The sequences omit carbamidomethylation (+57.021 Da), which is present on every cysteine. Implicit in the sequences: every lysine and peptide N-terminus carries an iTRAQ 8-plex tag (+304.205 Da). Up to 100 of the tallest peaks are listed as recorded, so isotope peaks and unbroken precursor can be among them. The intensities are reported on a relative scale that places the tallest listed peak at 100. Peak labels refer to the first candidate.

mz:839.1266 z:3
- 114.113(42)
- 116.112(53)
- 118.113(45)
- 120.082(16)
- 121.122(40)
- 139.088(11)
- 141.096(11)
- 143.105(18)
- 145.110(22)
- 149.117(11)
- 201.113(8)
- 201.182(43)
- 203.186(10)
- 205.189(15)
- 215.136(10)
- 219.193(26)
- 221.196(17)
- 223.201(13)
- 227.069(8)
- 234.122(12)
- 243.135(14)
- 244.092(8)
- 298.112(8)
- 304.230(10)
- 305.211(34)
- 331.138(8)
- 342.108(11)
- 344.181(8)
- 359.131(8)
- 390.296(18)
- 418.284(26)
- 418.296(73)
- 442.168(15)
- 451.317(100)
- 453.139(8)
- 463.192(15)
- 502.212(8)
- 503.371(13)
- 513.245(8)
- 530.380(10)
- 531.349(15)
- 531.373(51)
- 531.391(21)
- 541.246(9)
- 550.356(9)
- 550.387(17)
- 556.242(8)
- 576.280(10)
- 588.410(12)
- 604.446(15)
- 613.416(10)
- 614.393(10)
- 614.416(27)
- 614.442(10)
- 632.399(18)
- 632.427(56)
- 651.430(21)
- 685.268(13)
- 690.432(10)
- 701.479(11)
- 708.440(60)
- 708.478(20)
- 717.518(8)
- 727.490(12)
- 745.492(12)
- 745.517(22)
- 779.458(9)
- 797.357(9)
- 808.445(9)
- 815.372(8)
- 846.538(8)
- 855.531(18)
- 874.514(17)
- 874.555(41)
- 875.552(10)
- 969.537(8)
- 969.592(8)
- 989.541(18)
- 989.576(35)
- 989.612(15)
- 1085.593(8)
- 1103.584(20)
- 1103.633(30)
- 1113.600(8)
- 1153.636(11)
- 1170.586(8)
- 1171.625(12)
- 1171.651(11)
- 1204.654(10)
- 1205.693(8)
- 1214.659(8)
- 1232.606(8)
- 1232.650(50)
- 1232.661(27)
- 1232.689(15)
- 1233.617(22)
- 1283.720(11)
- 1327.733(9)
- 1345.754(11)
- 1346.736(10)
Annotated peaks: 114.113: tag reporter, 116.112: tag reporter, 118.113: tag reporter, 121.122: tag reporter, 305.211: tag ion, 344.181: TLE internal, 390.296: a1, 418.296: b1, 451.317: y1, 531.373: b2, 550.387: y2, 614.416: b3-H2O, 632.427: b3, 651.430: y3, 690.432: y4-H2O, 717.518: a4, 727.490: b4-H2O, 745.517: b4, 855.531: y5, 874.555: b5, 875.552: b5 13C, 989.576: b6, 1085.593: b7-H2O, 1103.633: b7, 1113.600: y8, 1153.636: y9-NH3, 1214.659: b8-H2O, 1232.661: b8, 1283.720: y10, 1327.733: b9-H2O, 1345.754: b9
Shortlist:
1) LLTLEDNELGSGNFGTVK | 99%
Elemental formula: C97[13C]14H183N27[15N]2O36 | Mass error: -8.4 ppm | Share of listed intensity explained: 47% | Bond coverage: 14 of 17 | Neutral mass: 2514.358 Da | Residues whose order the peaks leave open: S11-N13, F14-G15

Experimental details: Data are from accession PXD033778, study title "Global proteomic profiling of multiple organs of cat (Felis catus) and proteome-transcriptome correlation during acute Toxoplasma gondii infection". organism=Felis catus. Sample conditions: time: 7 days post-infection. The digesting enzyme was trypsin. For these measurements the instrument was TripleTOF 5600.